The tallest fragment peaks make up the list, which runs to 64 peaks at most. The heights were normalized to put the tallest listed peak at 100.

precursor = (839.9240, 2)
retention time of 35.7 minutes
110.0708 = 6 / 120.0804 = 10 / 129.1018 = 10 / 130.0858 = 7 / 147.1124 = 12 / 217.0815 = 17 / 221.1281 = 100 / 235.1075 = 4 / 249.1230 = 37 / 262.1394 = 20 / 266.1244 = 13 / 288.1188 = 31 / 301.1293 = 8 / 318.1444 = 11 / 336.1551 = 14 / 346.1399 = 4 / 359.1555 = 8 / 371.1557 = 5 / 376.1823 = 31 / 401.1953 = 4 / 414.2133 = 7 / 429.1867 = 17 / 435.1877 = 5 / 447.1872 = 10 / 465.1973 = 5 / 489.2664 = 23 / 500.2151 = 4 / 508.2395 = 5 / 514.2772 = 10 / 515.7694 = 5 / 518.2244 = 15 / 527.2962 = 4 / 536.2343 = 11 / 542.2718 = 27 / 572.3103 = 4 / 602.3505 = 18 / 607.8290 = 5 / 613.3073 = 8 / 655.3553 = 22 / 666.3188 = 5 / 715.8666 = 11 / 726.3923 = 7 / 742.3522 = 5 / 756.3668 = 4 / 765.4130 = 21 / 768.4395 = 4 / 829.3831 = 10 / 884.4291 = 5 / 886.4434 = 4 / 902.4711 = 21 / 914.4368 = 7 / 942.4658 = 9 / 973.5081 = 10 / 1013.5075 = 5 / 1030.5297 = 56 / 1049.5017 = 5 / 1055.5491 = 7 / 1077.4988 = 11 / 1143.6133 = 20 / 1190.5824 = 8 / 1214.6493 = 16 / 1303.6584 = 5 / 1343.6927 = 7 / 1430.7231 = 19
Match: TFSEAIGAHYIINDK [firm]
Elemental formula: C76H115N19O24
Precursor error: -1.7 ppm
Explained intensity: 83%
Bond coverage: 13 of 14
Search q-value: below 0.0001
Measured neutral mass: 1677.833 Da
Peak assignments:
imm H	110.0708
imm F	120.0804
y1-18	129.1018
y1-17	130.0858
y1	147.1124
int. SE	217.0815
a2	221.1281
int. FS	235.1075
b2	249.1230
y2	262.1394
int. GAH	266.1244
int. SEA	288.1188
int. HY	301.1293
b3-18	318.1444
b3	336.1551
y3-17	359.1555
y3	376.1823
int. HYI	414.2133
int. GAHY	429.1867
int. FSEA	435.1877
b4-18	447.1872
b4	465.1973
y4	489.2664
a5	508.2395
y9(2+)	515.7694
b5-18	518.2244
int. HYII	527.2962
b5	536.2343
y10(2+)	572.3103
y5	602.3505
y11(2+)	607.8290
y13(2+)	715.8666
y6	765.4130
a9	886.4434
y7	902.4711
b9	914.4368
y8	973.5081
y9-17	1013.5075
y9	1030.5297
a10	1049.5017
b10	1077.4988
y10	1143.6133
b11	1190.5824
y11	1214.6493
b12	1303.6584
y12	1343.6927
y13	1430.7231

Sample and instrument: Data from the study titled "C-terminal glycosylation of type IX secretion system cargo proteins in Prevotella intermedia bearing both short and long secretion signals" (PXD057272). Source organism: Prevotella intermedia ATCC 25611 = DSM 20706. Conditions of this sample: strain: ATCC 25611; medium: brain-heart infusion and tryptic soy broth with hemin, vitamin K and cysteine; time: 24 h growth. enzyme=trypsin. Tandem mass spectra were obtained on Orbitrap Fusion Lumos.